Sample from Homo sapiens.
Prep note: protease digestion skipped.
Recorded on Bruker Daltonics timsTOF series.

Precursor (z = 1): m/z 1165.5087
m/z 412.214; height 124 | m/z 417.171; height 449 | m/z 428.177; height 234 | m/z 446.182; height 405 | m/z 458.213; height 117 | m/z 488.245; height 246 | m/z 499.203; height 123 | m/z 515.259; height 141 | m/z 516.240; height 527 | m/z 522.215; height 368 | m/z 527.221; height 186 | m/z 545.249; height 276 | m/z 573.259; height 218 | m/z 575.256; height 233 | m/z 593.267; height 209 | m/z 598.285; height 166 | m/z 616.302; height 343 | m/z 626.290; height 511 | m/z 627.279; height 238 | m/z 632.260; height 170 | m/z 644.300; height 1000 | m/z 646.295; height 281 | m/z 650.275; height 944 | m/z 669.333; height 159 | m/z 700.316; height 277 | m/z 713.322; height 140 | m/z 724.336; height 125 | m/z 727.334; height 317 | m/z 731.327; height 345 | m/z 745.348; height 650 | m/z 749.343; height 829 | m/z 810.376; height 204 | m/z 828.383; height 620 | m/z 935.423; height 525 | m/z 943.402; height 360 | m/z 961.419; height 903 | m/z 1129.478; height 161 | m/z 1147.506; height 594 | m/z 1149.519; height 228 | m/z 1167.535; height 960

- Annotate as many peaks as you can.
  644.300 -> b(6); 650.275 -> y(6); 961.419 -> b(9); 749.343 -> y(7); 745.348 -> b(7); 828.383 -> b(8)-18; 1147.506 -> precursor-18; 516.240 -> b(4); 935.423 -> y(8); 626.290 -> b(6)-18; 417.171 -> b(3); 522.215 -> y(4); 943.402 -> b(9)-18; 731.327 -> y(7)-18; 616.302 -> a(6); 727.334 -> b(7)-18; 488.245 -> a(4); 573.259 -> b(5); 632.260 -> y(6)-18

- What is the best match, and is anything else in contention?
  TEWVGATTDW
Probability correct: 99%

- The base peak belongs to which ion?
  The signal at m/z 644.300 corresponds to b(6), namely the first 6 residues (TEWVGA), charge 1+.

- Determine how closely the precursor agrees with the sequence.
  Using the theoretical m/z of 1165.5160, one obtains an error of -6.3 ppm.

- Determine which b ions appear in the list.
  b3, b4, b5, b6, b7 and b9.